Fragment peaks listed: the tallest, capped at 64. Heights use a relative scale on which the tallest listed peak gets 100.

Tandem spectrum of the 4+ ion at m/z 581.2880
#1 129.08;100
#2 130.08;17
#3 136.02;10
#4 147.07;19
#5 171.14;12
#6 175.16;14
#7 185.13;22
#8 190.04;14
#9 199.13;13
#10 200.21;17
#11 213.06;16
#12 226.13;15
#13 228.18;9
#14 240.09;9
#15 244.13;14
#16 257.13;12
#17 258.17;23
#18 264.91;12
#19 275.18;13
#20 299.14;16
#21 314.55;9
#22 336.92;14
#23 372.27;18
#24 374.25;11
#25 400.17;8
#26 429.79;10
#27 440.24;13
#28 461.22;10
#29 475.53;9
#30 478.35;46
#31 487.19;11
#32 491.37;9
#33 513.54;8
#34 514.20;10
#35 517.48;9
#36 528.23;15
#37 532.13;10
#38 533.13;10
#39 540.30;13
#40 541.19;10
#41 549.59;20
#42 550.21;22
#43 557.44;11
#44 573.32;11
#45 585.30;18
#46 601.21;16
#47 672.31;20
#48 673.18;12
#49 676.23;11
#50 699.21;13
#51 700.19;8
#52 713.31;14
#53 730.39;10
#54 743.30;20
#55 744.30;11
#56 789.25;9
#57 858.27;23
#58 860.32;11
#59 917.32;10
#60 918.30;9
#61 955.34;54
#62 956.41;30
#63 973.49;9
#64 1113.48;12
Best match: AKPS[+79.9663]PEHAPTISAPDASGPQKR
Probability: 0.60
Also possible: AKPSPEHAPT[+79.9663]ISAPDASGPQKR (0.35)
Positional isomers that this scan does not fully resolve.
Organism: Mus musculus; Precursor neutral mass: 2321.123 Da
Annotated peaks for the first candidate:
175.16 y1
528.23 y4
585.30 y5
672.31 y6
743.30 y7
858.27 y8
429.79 y8²⁺
955.34 y9
478.35 y9²⁺
1113.48 y11
557.44 y11²⁺
200.21 b2
744.30 y7 13C
956.41 y9 13C

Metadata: This one is from Mus musculus. The sample: material: spinal cord lysate; extract: SDS-PAGE gel slice, in-gel trypsin digest. MS/MS acquired on Orbitrap Fusion Lumos. Low-resolution MS/MS; allow 0.5 m/z on fragment masses.